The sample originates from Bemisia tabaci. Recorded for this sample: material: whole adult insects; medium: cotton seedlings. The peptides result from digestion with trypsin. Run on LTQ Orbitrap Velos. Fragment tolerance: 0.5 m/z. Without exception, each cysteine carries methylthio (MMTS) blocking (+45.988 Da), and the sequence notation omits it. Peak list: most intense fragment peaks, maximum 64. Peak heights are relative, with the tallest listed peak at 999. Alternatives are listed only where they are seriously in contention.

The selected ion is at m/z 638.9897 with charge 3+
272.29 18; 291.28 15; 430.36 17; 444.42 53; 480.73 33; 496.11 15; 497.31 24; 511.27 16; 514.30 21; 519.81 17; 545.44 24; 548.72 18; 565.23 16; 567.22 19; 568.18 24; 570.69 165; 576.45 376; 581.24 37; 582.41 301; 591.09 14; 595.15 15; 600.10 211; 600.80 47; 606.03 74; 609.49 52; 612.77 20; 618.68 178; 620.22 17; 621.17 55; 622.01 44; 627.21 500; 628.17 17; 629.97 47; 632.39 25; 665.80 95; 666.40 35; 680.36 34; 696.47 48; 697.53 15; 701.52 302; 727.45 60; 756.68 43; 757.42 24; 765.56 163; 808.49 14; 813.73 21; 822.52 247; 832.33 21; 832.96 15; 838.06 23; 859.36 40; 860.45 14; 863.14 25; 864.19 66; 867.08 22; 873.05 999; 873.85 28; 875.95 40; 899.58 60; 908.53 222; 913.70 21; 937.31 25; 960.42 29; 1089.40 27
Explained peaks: 444.42 is y4; 696.47 is y6 +DH; 859.36 is y7 +Y; 960.42 is y8 +T; 480.73 is y8^2+; 545.44 is y9^2+ +E; 609.49 is y10^2+ +Q; 665.80 is y11^2+ +L; 701.52 is y12^2+ +A; 765.56 is y13^2+ +Q; 822.52 is y14^2+ +N; 873.05 is y15^2+ +T; 582.41 is y15^3+; 908.53 is y16^2+ +A; 514.30 is b5; 497.31 is b5-NH3; 680.36 is b7-H2O; 600.10 is y16-H2O^3+ or y10-H2O^2+; 697.53 is y6 isotope; 860.45 is y7 isotope
Suggested sequence: VATNQALQETYDHPISK, high
Modified residues: none
Formula: C83H131N23O29
Monoisotopic mass: 1913.9483 Da
Error: -0.5 ppm
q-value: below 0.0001
Protein: 28S ribosomal protein S27, mitochondrial (BEMITA_LOCUS6163, A0A9P0A9W4)
Protein positions: 162-178
Organism: Bemisia tabaci
Residues whose order the peaks leave open: D12-H13, P14-K17